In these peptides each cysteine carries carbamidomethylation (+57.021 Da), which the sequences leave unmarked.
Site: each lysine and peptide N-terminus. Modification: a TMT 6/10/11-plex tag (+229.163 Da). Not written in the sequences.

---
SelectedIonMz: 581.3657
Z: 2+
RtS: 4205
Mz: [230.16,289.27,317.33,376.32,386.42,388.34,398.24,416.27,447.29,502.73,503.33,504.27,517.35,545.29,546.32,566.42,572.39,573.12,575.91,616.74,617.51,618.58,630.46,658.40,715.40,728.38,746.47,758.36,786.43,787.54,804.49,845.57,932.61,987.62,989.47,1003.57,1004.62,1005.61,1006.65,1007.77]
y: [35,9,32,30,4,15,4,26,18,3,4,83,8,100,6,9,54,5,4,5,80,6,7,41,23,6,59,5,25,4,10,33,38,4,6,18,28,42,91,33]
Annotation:
- 376.32: y1 +K
- 447.29: y2 +A
- 504.27: y3 +G
- 617.51: y4 +L
- 746.47: y5 +E
- 845.57: y6 +V
- 317.33: b1 +S
- 416.27: b2 +V
- 545.29: b3 +E
- 658.40: b4 +L
- 715.40: b5 +G
- 786.43: b6 +A
- 728.38: y5-H2O
- 398.24: b2-H2O
- 289.27: a1
- 388.34: a2
- 517.35: a3
- 630.46: a4
- 572.39: prec-H2O++
- 546.32: b3 M+1
- 618.58: y4 M+1
- 787.54: b6 M+1
Best candidate: SVELGAK
Confidence: near certain
Other possibilities: none
Modified residues: only the fixed ones
Theoretical neutral mass: 1160.7171 Da
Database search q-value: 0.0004
Source protein: Glutamate dehydrogenase (PAPYR_6291, A0ABQ8UHX7)
Position in protein: 249-255
Precursor neutral mass: 1160.717 Da
Residues whose order the peaks leave open: none

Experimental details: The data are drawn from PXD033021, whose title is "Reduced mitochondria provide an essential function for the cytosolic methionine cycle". The sample was sourced from Paratrimastix pyriformis. Sample details: material: cells; tmt channels: differential centrifugation subcellular fractions (LOPIT). The protease used was trypsin. Measured on Orbitrap Fusion (CID). Fragment tolerance: 0.5 m/z.